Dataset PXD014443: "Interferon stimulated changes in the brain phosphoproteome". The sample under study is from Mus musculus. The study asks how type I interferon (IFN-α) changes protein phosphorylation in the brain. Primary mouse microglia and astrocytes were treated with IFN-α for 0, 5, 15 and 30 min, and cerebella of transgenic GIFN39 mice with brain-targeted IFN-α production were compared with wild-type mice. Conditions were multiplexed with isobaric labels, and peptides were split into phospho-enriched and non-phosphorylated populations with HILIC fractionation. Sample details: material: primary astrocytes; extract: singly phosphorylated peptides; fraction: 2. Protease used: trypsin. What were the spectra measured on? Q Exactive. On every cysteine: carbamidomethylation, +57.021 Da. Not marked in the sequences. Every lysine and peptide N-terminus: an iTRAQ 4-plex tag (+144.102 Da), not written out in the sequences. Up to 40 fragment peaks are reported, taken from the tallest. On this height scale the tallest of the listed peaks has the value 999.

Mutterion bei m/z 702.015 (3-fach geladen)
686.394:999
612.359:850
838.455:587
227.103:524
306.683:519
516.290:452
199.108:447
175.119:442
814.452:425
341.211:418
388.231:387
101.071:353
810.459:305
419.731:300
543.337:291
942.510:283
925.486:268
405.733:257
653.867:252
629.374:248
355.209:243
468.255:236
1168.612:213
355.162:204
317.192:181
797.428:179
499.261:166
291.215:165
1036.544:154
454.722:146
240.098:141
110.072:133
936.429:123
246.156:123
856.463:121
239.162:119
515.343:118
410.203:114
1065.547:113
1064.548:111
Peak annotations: 175.119 (y1 +R); 246.156 (y2 +A); 317.192 (y3 +A); 388.231 (y4 +A); 516.290 (y5 +Q); 629.374 (y6 +L); 686.394 (y7 +G); 814.452 (y8 +Q); 942.510 (y9 +Q); 1168.612 (y11 +PE); 543.337 (b3 +RLE); 936.429 (b6 +S[+79.9663]PE); 499.261 (y5-17); 797.428 (y8-17); 925.486 (y9-17); 612.359 (b4-98); 306.683 (b4-98^2); 355.209 (b5-98^2); 838.455 (b6-98); 419.731 (b6-98^2); 468.255 (b7-98^2); 1064.548 (b8-98); 515.343 (a3); 199.108 (internal-PE-28); 227.103 (internal-PE); 355.162 (internal-PEQ); 101.071 (Imm-Q); 1065.547 (b8-98 isotope)
First choice: RLES[+79.9663]PEPEQQGLQAAAR
Confidence: 99%
Share of listed intensity explained: 80%
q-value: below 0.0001
Protein's organism: Mus musculus
Stretches of unproven order: R1-E3, S4-E6, P7-E8